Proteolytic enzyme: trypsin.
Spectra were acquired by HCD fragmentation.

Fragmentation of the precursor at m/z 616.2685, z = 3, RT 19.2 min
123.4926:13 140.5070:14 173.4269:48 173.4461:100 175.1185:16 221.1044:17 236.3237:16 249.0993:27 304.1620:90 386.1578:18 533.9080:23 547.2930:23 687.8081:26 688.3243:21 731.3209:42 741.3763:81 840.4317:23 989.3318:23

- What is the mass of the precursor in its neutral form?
  First m/z − 1.00728, then × 3: 1845.784 Da.

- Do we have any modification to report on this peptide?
  Yes, report cyclisation to pyroglutamate on the N-terminus and carbamidomethylation on C7.

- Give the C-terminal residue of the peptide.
  Arginine, i.e. R.

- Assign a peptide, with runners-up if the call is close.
  [Gln->pyro-Glu]-QHHSGSC[Carbamidomethyl]ETVGHKDER, almost certain

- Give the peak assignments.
  304.1620 -> y2; 741.3763 -> y6; 731.3209 -> y13++; 249.0993 -> b2; 687.8081 -> y12++; 840.4317 -> y7; 547.2930 -> y4; 386.1578 -> b3; 221.1044 -> a2; 175.1185 -> y1

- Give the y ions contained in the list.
  y1, y2, y4, y6, y7, y12 and y13.